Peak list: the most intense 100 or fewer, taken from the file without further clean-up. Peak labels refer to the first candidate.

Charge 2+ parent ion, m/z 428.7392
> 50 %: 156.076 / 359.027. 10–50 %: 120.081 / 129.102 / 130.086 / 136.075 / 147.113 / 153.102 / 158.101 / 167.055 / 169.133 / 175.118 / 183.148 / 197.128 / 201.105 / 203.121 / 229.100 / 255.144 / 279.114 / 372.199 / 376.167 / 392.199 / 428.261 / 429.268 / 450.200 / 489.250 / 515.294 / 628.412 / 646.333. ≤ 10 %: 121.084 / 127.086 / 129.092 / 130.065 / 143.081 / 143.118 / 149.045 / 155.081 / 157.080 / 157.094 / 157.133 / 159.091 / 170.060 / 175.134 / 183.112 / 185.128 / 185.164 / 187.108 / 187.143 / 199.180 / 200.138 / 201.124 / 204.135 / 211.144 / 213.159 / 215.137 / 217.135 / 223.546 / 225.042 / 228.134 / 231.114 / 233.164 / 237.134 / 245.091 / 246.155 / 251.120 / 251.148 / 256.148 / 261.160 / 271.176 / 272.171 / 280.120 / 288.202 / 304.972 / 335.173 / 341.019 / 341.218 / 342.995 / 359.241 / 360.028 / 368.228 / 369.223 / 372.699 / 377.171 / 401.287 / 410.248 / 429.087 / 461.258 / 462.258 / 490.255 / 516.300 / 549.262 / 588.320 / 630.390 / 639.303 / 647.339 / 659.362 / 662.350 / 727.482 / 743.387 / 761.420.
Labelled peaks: 156.076 is y1, 255.144 is y2, 368.228 is y3, 515.294 is y4, 646.333 is y5, 743.387 is y6, 372.199 is y6^2+, 211.144 is b2, 489.250 is b4, 237.134 is y2-18, 183.148 is a2, 461.258 is a4, 376.167 is internal PMF, 392.199 is internal MFI, 588.320 is internal PMFIV, 120.081 is imm(F), 121.084 is imm(F) M+1, 157.080 is y1 M+1, 256.148 is y2 M+1, 372.699 is y6^2+ M+1, 377.171 is internal PMF M+1, 462.258 is a4 M+1, 490.255 is b4 M+1, 516.300 is y4 M+1, 647.339 is y5 M+1
Peptide: IPMFIVH
Est. probability: 99%
Modified residues: none; Chemical formula: C42H65N9O8S; Precursor error: -4.5 ppm; Backbone bonds with an ion: 6 of 6; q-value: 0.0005; Protein's organism: Mus musculus; Peptide ends: one end was not made by the enzyme; Residues the ladder does not order: none

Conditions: In terms of species, the sample is from Mus musculus. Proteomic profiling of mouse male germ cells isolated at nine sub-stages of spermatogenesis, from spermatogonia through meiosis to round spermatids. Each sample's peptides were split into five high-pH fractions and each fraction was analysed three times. Sample details: material: male germ cells; fraction: fraction 5. Peptides were produced with trypsin as the protease. Acquisition details: instrument Q Exactive HF, fragmentation HCD.